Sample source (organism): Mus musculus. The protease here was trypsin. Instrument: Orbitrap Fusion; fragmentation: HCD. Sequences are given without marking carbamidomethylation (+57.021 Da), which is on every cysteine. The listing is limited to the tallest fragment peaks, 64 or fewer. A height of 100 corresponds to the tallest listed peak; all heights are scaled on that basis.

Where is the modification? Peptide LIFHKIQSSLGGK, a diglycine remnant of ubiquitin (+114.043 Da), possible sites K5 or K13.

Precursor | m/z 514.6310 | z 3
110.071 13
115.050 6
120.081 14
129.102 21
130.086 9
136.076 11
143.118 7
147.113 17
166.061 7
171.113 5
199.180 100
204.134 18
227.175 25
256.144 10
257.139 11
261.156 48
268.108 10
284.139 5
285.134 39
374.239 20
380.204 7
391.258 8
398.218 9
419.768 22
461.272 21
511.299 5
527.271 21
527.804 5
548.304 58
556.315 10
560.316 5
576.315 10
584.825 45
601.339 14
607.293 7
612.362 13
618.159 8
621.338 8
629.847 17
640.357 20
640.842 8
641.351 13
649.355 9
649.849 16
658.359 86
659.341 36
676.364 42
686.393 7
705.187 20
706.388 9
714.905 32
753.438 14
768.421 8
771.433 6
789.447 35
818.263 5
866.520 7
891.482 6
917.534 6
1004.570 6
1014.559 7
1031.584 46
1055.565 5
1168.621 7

Position of the modification: K5. Written out: LIFHK(+114.04)IQSSLGGK. A fit to y6 at 548.304, y7 at 676.364 and y8 at 789.447 is obtained with K5 and not with K13.

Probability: 0.99
Peak labels:
m/z 199.180: a2
m/z 658.359: y11^2+
m/z 548.304: y6
m/z 261.156: y3
m/z 1031.584: y9
m/z 584.825: b9^2+
m/z 676.364: y7
m/z 285.134: internal FH
m/z 659.341: y7-17
m/z 789.447: y8
m/z 714.905: y12^2+
m/z 227.175: b2
m/z 527.271: internal FHK(+114.04)
m/z 129.102: y1-18
m/z 461.272: y5
m/z 640.357: internal IFHK(+114.04)
m/z 374.239: b3
m/z 204.134: y2
m/z 147.113: y1
m/z 649.849: y11-17^2+
m/z 753.438: b5
m/z 120.081: Imm-F
m/z 110.071: Imm-H
m/z 257.139: internal FH-28
m/z 576.315: b9-17^2+
m/z 130.086: y1-17
m/z 649.355: y11-18^2+
m/z 706.388: y12-17^2+
m/z 398.218: internal IFH
m/z 866.520: b6
m/z 1014.559: y9-17
m/z 380.204: internal HK(+114.04)
m/z 143.118: internal LG-28
m/z 771.433: y8-18
m/z 115.050: internal GG
m/z 171.113: internal LG
m/z 511.299: b4